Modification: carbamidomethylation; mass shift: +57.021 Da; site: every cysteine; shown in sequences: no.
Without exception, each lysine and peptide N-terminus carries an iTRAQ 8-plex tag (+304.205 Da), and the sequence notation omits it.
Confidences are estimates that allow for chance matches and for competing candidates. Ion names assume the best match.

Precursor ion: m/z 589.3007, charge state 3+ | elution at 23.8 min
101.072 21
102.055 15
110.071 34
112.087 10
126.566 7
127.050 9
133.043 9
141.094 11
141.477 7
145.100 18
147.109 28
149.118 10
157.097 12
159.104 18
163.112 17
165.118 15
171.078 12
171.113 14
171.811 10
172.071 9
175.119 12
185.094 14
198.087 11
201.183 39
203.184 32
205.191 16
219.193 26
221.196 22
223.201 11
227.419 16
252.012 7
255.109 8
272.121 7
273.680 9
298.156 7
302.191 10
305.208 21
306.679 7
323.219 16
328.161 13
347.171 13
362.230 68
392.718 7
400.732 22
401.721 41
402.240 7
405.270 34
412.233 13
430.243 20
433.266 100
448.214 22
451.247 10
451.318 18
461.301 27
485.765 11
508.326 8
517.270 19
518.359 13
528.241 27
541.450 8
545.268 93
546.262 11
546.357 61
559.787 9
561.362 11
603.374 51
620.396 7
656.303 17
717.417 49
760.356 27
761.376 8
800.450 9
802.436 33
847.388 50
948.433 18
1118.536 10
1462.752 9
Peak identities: 347.17 [y3 +GRD]; 448.21 [y4 +T]; 545.27 [y5 +P]; 760.36 [y7 +SQ]; 847.39 [y8 +S]; 948.43 [y9 +T]; 362.23 [b1 +G]; 433.27 [b2 +A]; 546.36 [b3 +L]; 603.37 [b4 +G]; 717.42 [b5 +N]; 528.24 [y5-NH3]; 656.30 [y6-NH3]; 328.16 [y6-H2O(2+)]; 800.45 [b6-H2O]; 405.27 [a2]; 518.36 [a3]; 171.11 [int LG]; 172.07 [int GN]; 101.07 [imm. Q]; 112.09 [imm. R-NH3]
Top hit: GALGNTTSSQPTGRD (prob. 0.99)
Modifications: only the fixed ones; Molecular formula: C64[13C]7H120N23[15N]O28; Theoretical neutral mass: 1764.8909 Da; Explained intensity: 46%; Bonds covered: 11 of 14; Protein's organism: Capra hircus; Neutral mass: 1764.880 Da

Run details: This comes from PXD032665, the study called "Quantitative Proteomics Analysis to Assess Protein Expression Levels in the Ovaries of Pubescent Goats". Material from Capra hircus was analysed. Sample conditions: strain: Anhui white goat; material: ovary; itraq mix: prepubertal and pubertal ovaries. The proteins had been digested by trypsin. Instrument: Q Exactive HF.